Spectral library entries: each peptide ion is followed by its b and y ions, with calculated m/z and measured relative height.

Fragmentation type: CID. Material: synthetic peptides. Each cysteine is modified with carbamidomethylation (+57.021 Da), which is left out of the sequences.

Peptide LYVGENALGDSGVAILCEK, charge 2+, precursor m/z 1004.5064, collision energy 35
436.186;19 [y3]
546.274;1 [y10++]
549.270;45 [y4]
562.287;2 [b5]
631.326;3 [y12++]
662.354;18 [y5]
666.845;1 [y13++]
676.330;4 [b6]
733.391;40 [y6]
747.367;12 [b7]
816.898;7 [y16++]
832.460;9 [y7]
860.451;15 [b8]
889.481;19 [y8]
917.473;5 [b9]
947.964;4 [y18++]
976.513;35 [y9]
1032.500;9 [b10]
1091.540;21 [y10]
1119.532;6 [b11]
1148.562;100 [y11]
1176.553;2 [b12]
1261.646;42 [y12]
1275.622;16 [b13]
1332.683;17 [y13]
1346.659;11 [b14]
1446.726;15 [y14]
1459.743;28 [b15]
1572.827;15 [b16]
1575.768;3 [y15]
1632.790;11 [y16]
1731.858;2 [y17]
1732.857;4 [b17]
1861.900;4 [b18]

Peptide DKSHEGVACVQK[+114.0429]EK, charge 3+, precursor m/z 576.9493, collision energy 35
244.129;4 [b2]
259.650;4 [y3++]
276.155;9 [y2]
323.680;9 [y4++]
327.646;3 [b6++]
331.161;5 [b3]
373.214;14 [y5++]
377.180;23 [b7++]
412.698;42 [b8++]
453.229;32 [y6++]
468.220;18 [b4]
488.748;43 [y7++]
492.714;57 [b9++]
518.293;70 [y3]
542.248;70 [b10++]
566.793;31 [y9++]
597.263;27 [b5]
606.277;32 [b11++]
631.314;16 [y10++]
646.352;100 [y4]
654.284;4 [b6]
699.843;9 [y11++]
727.346;43 [b12++]
743.359;78 [y12++]
745.420;72 [y5]
753.353;42 [b7]
791.868;68 [b13++]
807.407;5 [y13++]
824.390;30 [b8]
905.451;43 [y6]
976.488;18 [y7]
984.420;15 [b9]
1083.489;7 [b10]
1132.578;3 [y9]

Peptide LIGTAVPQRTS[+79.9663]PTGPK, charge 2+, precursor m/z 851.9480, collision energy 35
244.166;1 [y2]
284.197;4 [b3]
301.187;10 [y3]
385.245;13 [b4]
402.235;3 [y4]
456.282;6 [b5]
468.785;7 [b9++]
499.287;43 [y5]
519.309;3 [b10++]
526.250;2 [y9++]
555.350;16 [b6]
574.777;23 [y10++]
624.311;10 [y11++]
651.334;4 [b12++]
652.403;4 [b7]
659.829;9 [y12++]
666.286;10 [y6]
701.858;3 [b13++]
710.353;6 [y13++]
730.369;12 [b14++]
738.864;27 [y14++]
767.333;14 [y7]
778.895;9 [b15++]
780.461;2 [b8]
795.406;12 [y15++]
923.435;6 [y8]
936.562;11 [b9]
1037.610;13 [b10]
1051.493;18 [y9]
1148.546;100 [y10]
1204.609;6 [b11]
1247.614;8 [y11]
1318.651;5 [y12]
1459.730;6 [b14]
1476.721;2 [y14]

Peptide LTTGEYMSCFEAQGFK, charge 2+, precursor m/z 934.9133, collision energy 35
316.187;1 [b3]
351.203;15 [y3]
373.208;2 [b4]
479.261;13 [y4]
493.724;2 [y8++]
502.251;9 [b5]
537.240;1 [y9++]
550.298;27 [y5]
602.760;3 [y10++]
665.314;12 [b6]
679.341;23 [y6]
748.813;5 [y12++]
777.324;8 [y13++]
796.355;17 [b7]
826.409;30 [y7]
827.847;44 [y14++]
878.371;18 [y15++]
883.387;7 [b8]
986.440;36 [y8]
1043.417;9 [b9]
1073.472;100 [y9]
1190.486;5 [b10]
1204.513;61 [y10]
1319.528;12 [b11]
1367.576;54 [y11]
1390.565;7 [b12]
1496.618;5 [y12]
1518.624;13 [b13]
1553.640;8 [y13]
1575.645;3 [b14]
1654.688;2 [y14]
1722.714;12 [b15]

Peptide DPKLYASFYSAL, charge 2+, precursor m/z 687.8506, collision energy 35
203.139;4 [y2]
290.171;9 [y3]
341.182;9 [b3]
344.687;2 [b6++]
453.234;21 [y4]
454.266;17 [b4]
461.737;2 [b8++]
543.269;21 [b9++]
581.811;9 [y10++]
586.785;34 [b10++]
600.303;26 [y5]
617.329;47 [b5]
622.303;100 [b11++]
630.337;74 [y11++]
758.372;23 [y7]
775.398;32 [b7]
921.435;13 [y8]
922.467;49 [b8]
1034.519;6 [y9]
1085.530;38 [b9]
1172.562;28 [b10]
1243.599;11 [b11]

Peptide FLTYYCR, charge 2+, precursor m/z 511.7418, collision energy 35
261.160;28 [b2]
335.150;3 [y2]
362.207;11 [b3]
381.666;6 [y5++]
498.213;15 [y3]
661.276;20 [y4]
688.334;1 [b5]
762.324;100 [y5]
875.408;1 [y6]

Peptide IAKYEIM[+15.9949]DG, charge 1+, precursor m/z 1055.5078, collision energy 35
338.102;3 [y3]
451.186;4 [y4]
476.287;14 [b4]
580.228;3 [y5]
605.329;34 [b5]
718.413;100 [b6]
743.292;23 [y6]
865.449;47 [b7]
871.387;42 [y7]
942.424;4 [y8]
980.476;95 [b8]

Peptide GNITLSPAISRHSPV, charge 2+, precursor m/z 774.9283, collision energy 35
285.156;3 [b3]
302.171;4 [y3]
386.203;4 [b4]
398.227;2 [y7++]
433.746;2 [y8++]
439.230;4 [y4]
482.272;13 [y9++]
499.287;4 [b5]
525.788;6 [y10++]
555.817;4 [b11++]
582.330;11 [y11++]
586.320;13 [b6]
595.331;5 [y5]
624.346;12 [b12++]
632.854;16 [y12++]
667.862;100 [b13++]
682.363;25 [y6]
683.372;8 [b7]
689.396;11 [y13++]
716.389;41 [b14++]
746.418;24 [y14++]
754.409;6 [b8]
795.447;6 [y7]
866.484;4 [y8]
867.493;5 [b9]
954.525;4 [b10]
963.537;84 [y9]
1050.569;63 [y10]
1110.627;7 [b11]
1163.653;13 [y11]
1247.686;10 [b12]
1264.701;7 [y12]
1334.718;19 [b13]